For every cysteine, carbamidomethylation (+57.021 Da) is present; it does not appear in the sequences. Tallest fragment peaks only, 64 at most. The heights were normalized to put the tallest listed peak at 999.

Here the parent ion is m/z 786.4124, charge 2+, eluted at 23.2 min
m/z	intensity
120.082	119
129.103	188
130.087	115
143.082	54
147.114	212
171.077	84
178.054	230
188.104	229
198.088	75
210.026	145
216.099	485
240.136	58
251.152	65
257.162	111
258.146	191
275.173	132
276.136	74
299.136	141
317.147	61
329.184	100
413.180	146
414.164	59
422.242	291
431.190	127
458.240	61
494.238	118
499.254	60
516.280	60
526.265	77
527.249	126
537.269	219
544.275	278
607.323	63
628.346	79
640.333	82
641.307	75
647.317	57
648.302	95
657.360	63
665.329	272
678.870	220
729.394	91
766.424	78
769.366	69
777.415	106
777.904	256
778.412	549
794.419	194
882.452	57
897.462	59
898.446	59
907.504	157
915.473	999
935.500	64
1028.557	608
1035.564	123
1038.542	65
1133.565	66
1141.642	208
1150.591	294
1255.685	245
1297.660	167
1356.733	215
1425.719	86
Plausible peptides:
- NTTNLLHLQDFQK (prob. 99%)
Chemical formula: C69H110N20O22
Intensity explained: 90%
Bonds covered: 12 of 12
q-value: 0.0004
Source protein: Putative dTDP-glucose 4,6-dehydratase (spcE, Q1Q652)
Position in protein: 50-62
Species: Kuenenia stuttgartiensis
Identified fragments: {"immonium F": 120.082, "y1-H2O": 129.103, "y1-NH3": 130.087, "y1": 147.114, "a2": 188.104, "b2-H2O": 198.088, "b2": 216.099, "int LH": 251.152, "y2-H2O": 257.162, "y2-NH3": 258.146, "y2": 275.173, "int FQ": 276.136, "b3-H2O": 299.136, "b3": 317.147, "int TNL": 329.184, "b4-H2O": 413.180, "b4-NH3": 414.164, "y3": 422.242, "b4": 431.190, "y7²⁺": 458.240, "int HLQD": 494.238, "a5": 516.280, "b5-H2O": 526.265, "b5-NH3": 527.249, "y4": 537.269, "b5": 544.275, "y10²⁺": 628.346, "b6-NH3": 640.333, "y5-H2O": 647.317, "y5-NH3": 648.302, "b6": 657.360, "y5": 665.329, "y11²⁺": 678.870, "y12²⁺": 729.394, "a7": 766.424, "precursor-H2O²⁺": 777.415, "precursor-NH3²⁺": 777.904, "y6": 778.412, "b7": 794.419, "y7-H2O": 897.462, "y7-NH3": 898.446, "b8": 907.504, "y7": 915.473, "y8": 1028.557, "b9": 1035.564, "b10-NH3": 1133.565, "y9": 1141.642, "b10": 1150.591, "y10": 1255.685, "b11": 1297.660, "y11": 1356.733, "b12": 1425.719}

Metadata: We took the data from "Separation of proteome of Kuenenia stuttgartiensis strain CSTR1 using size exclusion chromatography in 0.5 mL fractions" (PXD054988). The sample is from Candidatus Kuenenia stuttgartensis. Sample conditions: run type: fraction series; strain: CSTR1; material: cell extract; extract: size exclusion fraction F18 (0.5 mL); fraction: F18. The digest was prepared with trypsin. Mass spectrometer: Orbitrap Fusion. Fragmentation method: HCD.